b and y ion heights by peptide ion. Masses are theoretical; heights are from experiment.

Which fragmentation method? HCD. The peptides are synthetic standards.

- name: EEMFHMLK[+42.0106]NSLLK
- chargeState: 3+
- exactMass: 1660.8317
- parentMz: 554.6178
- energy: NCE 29
peak       Peak m/z   norm. int. assignment
1          1125.645   40         y9
2          988.586    440        y8
3          918.385    220        b7
4          857.545    290        y7
5          766.902    100        y12²⁺
6          744.461    559        y6
7          702.381    869        y11²⁺
8          636.860    999        y10²⁺
9          574.356    809        y5
10         563.326    979        y9²⁺
11         460.313    270        y4
12         373.281    60         y3
13         372.734    100        y6²⁺
14         260.197    310        y2
15         259.092    130        b2
16         147.113    330        y1

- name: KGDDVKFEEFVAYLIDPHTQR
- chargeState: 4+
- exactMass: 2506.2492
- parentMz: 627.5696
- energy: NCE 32
peak       Peak m/z   norm. int. assignment
1          1528.732   10         b13
2          1365.668   20         b12
3          1294.631   20         b11
4          1213.632   20         y10
5          1195.563   30         b10
6          1142.595   30         y9
7          1048.495   30         b9
8          979.532    60         y8
9          935.467    30         b16²⁺
10         919.452    20         b8
11         866.448    130        y7
12         821.412    40         b14²⁺
13         793.725    10         y20³⁺
14         790.409    20         b7
15         764.870    120        b13²⁺
16         753.364    200        y6
17         730.388    10         y12²⁺
18         683.338    130        b12²⁺
19         656.854    30         y11²⁺
20         647.819    70         b11²⁺
21         643.341    60         b6
22         638.337    629        y5
23         607.320    80         y10²⁺
24         598.285    80         b10²⁺
25         571.801    80         y9²⁺
26         541.284    110        y4
27         524.751    30         b9²⁺
28         515.246    110        b5
29         490.270    70         y8²⁺
30         487.261    20         y12³⁺
31         460.230    20         b8²⁺
32         433.728    60         y7²⁺
33         416.178    50         b4
34         404.225    190        y3
35         395.708    20         b7²⁺
36         377.186    60         y6²⁺
37         319.672    999        y5²⁺
38         303.178    30         y2
39         301.151    20         b3
40         271.146    170        y4²⁺
41         175.119    40         y1

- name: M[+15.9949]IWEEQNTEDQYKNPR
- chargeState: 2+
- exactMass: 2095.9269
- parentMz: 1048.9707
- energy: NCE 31
peak       Peak m/z   norm. int. assignment
1          1836.815   322        y14
2          1650.735   451        y13
3          1521.693   741        y12
4          1392.650   548        y11
5          1264.592   741        y10
6          1150.549   451        y9
7          1049.501   548        y8
8          920.458    354        y7
9          918.911    999        y14²⁺
10         825.871    129        y13²⁺
11         805.432    677        y6
12         761.350    193        y12²⁺
13         705.291    161        b5
14         696.829    64         y11²⁺
15         677.373    226        y5
16         576.249    161        b4
17         514.310    354        y4
18         447.206    516        b3
19         386.215    580        y3
20         272.172    870        y2
21         261.127    419        b2
22         175.119    129        y1

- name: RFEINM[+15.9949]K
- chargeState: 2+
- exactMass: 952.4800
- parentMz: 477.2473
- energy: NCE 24
peak       Peak m/z   norm. int. assignment
1          807.382    519        b6
2          797.386    100        y6
3          660.346    999        b5
4          650.318    40         y5
5          546.303    470        b4
6          521.275    230        y4
7          433.219    519        b3
8          408.191    190        y3
9          404.195    370        b6²⁺
10         330.677    150        b5²⁺
11         304.177    70         b2
12         294.148    320        y2
13         273.655    30         b4²⁺
14         147.113    450        y1